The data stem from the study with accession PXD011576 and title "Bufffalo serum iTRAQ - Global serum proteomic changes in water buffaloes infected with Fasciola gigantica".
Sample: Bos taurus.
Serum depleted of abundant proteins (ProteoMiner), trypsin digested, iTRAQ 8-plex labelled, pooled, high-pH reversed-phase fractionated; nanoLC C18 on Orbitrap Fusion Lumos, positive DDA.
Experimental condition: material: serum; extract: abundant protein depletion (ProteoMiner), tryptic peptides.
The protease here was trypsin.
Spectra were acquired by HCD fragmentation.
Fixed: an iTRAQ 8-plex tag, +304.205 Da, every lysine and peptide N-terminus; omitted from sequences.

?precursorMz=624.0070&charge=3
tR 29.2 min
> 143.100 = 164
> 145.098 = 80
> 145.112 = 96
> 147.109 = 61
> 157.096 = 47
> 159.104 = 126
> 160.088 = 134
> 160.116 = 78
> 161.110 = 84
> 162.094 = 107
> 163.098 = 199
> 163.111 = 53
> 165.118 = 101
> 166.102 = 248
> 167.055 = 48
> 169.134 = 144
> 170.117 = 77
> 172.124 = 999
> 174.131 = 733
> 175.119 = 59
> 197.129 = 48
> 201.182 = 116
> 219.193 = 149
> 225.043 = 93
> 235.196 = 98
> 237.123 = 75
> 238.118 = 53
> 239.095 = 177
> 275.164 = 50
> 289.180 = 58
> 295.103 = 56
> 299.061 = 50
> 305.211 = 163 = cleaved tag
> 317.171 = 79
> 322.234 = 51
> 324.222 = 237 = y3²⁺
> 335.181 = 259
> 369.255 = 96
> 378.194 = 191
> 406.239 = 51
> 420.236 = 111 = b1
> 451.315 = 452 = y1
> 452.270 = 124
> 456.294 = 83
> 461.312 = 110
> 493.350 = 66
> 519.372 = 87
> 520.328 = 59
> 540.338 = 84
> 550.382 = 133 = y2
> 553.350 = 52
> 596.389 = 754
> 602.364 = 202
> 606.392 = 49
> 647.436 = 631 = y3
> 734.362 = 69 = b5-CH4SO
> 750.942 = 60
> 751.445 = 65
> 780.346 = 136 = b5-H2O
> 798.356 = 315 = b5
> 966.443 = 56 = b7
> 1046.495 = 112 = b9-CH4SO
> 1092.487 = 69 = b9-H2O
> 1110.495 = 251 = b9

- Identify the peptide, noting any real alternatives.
  DM(+15.99)SGSPASGIPVK - very strong, 99%

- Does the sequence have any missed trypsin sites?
  None.

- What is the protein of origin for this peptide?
  Complement component 4A (C4A, A0AAA9S3H4), residues 392 to 404.

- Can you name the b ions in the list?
  b1, b5, b7 and b9.

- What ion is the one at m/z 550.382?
  m/z 550.382 represents y2, namely the last 2 residues (VK), charge 1+.